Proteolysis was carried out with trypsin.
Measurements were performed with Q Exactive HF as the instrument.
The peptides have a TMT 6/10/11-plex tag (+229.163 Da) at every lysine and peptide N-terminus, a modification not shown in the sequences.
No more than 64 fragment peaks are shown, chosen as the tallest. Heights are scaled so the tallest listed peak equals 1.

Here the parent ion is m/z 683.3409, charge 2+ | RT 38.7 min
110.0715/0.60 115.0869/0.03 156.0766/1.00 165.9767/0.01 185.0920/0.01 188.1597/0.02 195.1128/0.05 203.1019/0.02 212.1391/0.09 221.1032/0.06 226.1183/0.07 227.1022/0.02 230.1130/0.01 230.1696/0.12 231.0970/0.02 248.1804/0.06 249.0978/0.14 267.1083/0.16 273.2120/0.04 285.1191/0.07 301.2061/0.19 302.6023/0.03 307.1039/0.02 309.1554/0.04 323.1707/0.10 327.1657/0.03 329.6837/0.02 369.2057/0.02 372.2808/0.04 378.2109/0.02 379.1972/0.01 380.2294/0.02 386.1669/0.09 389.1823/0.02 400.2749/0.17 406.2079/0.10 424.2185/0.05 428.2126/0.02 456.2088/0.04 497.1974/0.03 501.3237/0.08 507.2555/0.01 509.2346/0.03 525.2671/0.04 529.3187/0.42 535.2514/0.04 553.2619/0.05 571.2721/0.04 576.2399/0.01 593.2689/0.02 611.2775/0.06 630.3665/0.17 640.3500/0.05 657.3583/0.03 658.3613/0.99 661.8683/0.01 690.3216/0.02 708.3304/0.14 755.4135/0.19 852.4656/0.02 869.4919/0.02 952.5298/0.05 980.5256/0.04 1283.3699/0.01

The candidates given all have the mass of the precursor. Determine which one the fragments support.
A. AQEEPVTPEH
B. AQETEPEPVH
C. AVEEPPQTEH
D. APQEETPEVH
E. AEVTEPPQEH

C.

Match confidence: almost certain, 99%
What each peak is: y1 156.0766; y2 285.1191; y3 386.1669; y5 611.2775; y6 708.3304; b1 301.2061; b2 400.2749; b3 529.3187; b4 658.3613; b5 755.4135; b6 852.4656; b7 980.5256; y2-H2O 267.1083; y4-NH3 497.1974; y5-H2O 593.2689; y6-H2O 690.3216; b4-H2O 640.3500; a1 273.2120; a2 372.2808; a3 501.3237; a4 630.3665; a7 952.5298; internal PP 195.1128; internal TE-CO 203.1019; internal PQ 226.1183; internal EP 227.1022; internal QT 230.1130; internal TE 231.0970; internal PQT-H2O 309.1554; internal PPQ 323.1707; internal PQT 327.1657; internal PPQT 424.2185; internal PQTE 456.2088; internal PPQTE 553.2619; immonium H 110.0715; whole tag 230.1696